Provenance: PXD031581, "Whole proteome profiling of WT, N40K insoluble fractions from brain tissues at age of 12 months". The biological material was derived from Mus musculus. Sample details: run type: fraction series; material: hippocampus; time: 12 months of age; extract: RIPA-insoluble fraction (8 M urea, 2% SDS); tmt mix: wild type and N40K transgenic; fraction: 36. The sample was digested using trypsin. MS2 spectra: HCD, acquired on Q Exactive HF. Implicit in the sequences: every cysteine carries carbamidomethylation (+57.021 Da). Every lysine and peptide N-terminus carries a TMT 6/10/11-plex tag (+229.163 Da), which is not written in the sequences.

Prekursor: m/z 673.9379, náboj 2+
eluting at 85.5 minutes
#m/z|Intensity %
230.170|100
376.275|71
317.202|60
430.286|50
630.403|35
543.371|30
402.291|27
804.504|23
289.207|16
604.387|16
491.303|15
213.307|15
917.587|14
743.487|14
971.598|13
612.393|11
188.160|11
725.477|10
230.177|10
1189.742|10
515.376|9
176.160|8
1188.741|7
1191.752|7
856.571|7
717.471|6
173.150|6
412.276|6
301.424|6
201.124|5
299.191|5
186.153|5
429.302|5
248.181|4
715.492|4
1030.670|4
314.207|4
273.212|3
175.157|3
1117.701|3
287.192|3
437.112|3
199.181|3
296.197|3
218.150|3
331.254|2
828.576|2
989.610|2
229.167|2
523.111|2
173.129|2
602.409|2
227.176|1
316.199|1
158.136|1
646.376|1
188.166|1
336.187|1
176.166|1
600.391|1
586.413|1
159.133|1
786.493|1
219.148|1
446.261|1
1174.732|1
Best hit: SIISLLDK, 0.90; alternatively SLLSILDK, 0.05
Precursor error: +1.9 ppm; Cleavages seen: 7 of 7; Observed mass: 1345.861 Da; Stretches of unproven order: none
Fragment ions for the leading candidate: 376.275 = y1, 491.303 = y2, 604.387 = y3, 717.471 = y4, 804.504 = y5, 917.587 = y6, 1030.670 = y7, 317.202 = b1, 430.286 = b2, 543.371 = b3, 630.403 = b4, 743.487 = b5, 856.571 = b6, 971.598 = b7, 786.493 = y5-H2O, 412.276 = b2-H2O, 612.393 = b4-H2O, 725.477 = b5-H2O, 289.207 = a1, 402.291 = a2, 515.376 = a3, 602.409 = a4, 715.492 = a5, 828.576 = a6, 173.129 = int(IS-CO), 199.181 = int(II-CO), 201.124 = int(IS), 227.176 = int(II), 296.197 = int(IIS-H2O), 314.207 = int(IIS), 230.170 = cleaved tag